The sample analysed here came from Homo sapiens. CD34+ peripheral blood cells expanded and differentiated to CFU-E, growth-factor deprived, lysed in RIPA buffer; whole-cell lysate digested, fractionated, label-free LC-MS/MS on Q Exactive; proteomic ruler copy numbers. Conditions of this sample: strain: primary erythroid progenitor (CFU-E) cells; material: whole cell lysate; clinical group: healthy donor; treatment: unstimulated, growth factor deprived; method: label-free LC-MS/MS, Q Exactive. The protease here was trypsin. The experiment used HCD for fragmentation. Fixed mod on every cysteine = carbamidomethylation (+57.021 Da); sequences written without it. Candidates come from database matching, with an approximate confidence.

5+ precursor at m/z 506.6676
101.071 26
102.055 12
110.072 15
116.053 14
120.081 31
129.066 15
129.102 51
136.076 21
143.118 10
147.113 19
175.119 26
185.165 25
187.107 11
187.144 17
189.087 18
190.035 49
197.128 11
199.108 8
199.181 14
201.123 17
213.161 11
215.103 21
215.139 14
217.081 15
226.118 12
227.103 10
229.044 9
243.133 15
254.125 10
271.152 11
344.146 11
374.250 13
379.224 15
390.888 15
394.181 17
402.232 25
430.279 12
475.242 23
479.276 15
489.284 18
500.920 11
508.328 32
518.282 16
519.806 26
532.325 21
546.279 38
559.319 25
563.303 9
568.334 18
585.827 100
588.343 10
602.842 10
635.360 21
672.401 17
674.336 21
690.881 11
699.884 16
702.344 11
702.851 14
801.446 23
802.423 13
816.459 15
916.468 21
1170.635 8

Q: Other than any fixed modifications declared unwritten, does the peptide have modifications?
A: No reportable modification.

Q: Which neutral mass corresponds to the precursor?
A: (m/z − 1.00728) × 5 = 2528.302 Da.

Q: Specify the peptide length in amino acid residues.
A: Residues: 22.

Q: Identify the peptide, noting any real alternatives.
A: NRFGAQQDTIEVPEKDLVDKAR
Assignment confidence: near certain

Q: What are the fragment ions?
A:
175.119: y1+
374.250: y3+
588.343: y5+
816.459: y7+
585.827: y10++
390.888: y10+++
635.360: y11++
699.884: y12++
271.152: b2+
475.242: b4+
546.279: b5+
674.336: b6+
690.881: y12-H2O++
254.125: b2-NH3+
518.282: a5+
101.071: imm(Q)
102.055: imm(E)
120.081: imm(F)

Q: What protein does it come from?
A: DNA replication licensing factor MCM2 (MCM2, P49736), residues 849 to 870.

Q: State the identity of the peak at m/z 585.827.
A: The ion y10++ gives the peak at m/z 585.827; it corresponds to the last 10 residues (PEKDLVDKAR), charge 2+.

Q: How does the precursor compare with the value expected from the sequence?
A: The error is +1.3 ppm, given a calculated m/z of 506.6669.

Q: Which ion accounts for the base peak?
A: The peak at m/z 585.827 is the ion y10++, which here means the last 10 residues (PEKDLVDKAR), charge 2+.